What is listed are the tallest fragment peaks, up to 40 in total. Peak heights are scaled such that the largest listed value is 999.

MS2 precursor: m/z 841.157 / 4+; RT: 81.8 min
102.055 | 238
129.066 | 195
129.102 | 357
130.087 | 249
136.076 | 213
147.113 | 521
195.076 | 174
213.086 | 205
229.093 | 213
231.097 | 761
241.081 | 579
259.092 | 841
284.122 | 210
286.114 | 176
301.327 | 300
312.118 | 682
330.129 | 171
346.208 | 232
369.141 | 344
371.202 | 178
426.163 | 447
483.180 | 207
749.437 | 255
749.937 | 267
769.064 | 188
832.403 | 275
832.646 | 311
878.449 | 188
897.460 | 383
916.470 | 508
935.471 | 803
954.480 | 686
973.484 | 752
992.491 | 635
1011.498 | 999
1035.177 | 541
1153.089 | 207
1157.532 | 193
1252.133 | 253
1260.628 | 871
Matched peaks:
147.113	y1 +K
346.208	y3 +AQ
749.437	y12²⁺
1260.628	y21²⁺
878.449	y22³⁺ +I
897.460	y23³⁺ +G
916.470	y24³⁺ +G
935.471	y25³⁺ +G
954.480	y26³⁺ +G
973.484	y27³⁺ +G
992.491	y28³⁺ +G
1011.498	y29³⁺ +G
1035.177	y30³⁺ +A
259.092	b2 +EE
330.129	b3 +A
129.102	y1-H2O
130.087	y1-NH3
241.081	b2-H2O
312.118	b3-H2O
369.141	b4-H2O
426.163	b5-H2O
483.180	b6-H2O
102.055	a1
231.097	a2
129.066	int. AG
229.093	int. GGGG
136.076	Y immonium
749.937	y12²⁺ 13C
Ranking:
1. EEAGGGGGGGISEEEAAQYDRQIRLWGLEAQK [0.90]
Molecular formula: C142H221N43O52
Calculated monoisotopic mass: 3360.5971 Da
Matched intensity: 83%
Backbone bonds with an ion: 13 of 31
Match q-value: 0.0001
Taxon: Mus musculus
Neutral mass: 3360.599 Da
Stretches of unproven order: S12-D20, R21-E29, A30-Q31

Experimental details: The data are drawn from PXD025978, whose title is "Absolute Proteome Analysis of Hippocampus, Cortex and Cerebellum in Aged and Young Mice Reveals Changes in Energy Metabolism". Source species: Mus musculus. Experimental condition: strain: C57BL/10J; extract: SDS lysate, MED FASP LysC and trypsin digest. The digest was prepared with trypsin. The instrument in this experiment was Q Exactive HF; ions were fragmented by HCD.